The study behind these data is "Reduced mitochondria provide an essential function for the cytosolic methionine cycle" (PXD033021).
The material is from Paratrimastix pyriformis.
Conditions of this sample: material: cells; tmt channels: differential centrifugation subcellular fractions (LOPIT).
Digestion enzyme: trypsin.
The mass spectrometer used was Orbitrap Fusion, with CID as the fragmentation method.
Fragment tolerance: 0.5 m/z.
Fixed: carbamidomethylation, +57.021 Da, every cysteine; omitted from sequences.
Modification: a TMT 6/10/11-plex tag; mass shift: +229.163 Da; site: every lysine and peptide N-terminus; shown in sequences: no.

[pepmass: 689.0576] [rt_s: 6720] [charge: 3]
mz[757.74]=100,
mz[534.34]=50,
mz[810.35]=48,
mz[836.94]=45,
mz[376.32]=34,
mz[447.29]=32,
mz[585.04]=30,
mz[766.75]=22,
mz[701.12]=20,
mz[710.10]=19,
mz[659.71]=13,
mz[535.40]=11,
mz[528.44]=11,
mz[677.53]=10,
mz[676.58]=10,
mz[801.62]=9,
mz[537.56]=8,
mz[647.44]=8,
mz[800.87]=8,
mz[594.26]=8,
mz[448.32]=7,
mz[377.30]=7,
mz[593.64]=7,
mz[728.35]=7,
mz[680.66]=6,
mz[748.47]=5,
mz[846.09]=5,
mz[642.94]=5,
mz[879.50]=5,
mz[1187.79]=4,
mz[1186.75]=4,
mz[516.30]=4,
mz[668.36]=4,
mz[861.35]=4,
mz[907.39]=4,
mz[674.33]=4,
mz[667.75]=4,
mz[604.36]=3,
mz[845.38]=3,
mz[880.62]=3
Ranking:
#1 VLQCNQTIMTLSAK	0.99
PTMs: only the fixed ones
Molecular formula: C83[13C]8H159N21[15N]2O26S2
Calculated monoisotopic mass: 2064.1477 Da
Error: +1.6 ppm
Intensity explained: 75%
Cleavages seen: 7 of 13
Protein match: DNA-directed RNA polymerase subunit (PAPYR_4329, A0ABQ8UK52)
Position in protein: 456-469
Protein's organism: Paratrimastix pyriformis
Neutral mass: 2064.151 Da
Order not fixed by the main ion series: V1-C4, N5-T7, M9-T10
Fragment annotation:
- y1, 376.32
- y2, 447.29
- y3, 534.34
- y4, 647.44
- y6, 879.50
- y10(2+), 668.36
- b7(2+), 537.56
- b8, 1186.75
- b10(2+), 710.10
- b11(2+), 766.75
- b12(2+), 810.35
- b13(2+), 845.38
- y3-H2O, 516.30
- b7-H2O(2+), 528.44
- b8-H2O(2+), 585.04
- b10-H2O(2+), 701.12
- b11-H2O(2+), 757.74
- b9(2+) or y10-H2O(2+), 659.71
- y1+i, 377.30
- y2+i, 448.32
- y3+i, 535.40
- y6+i, 880.62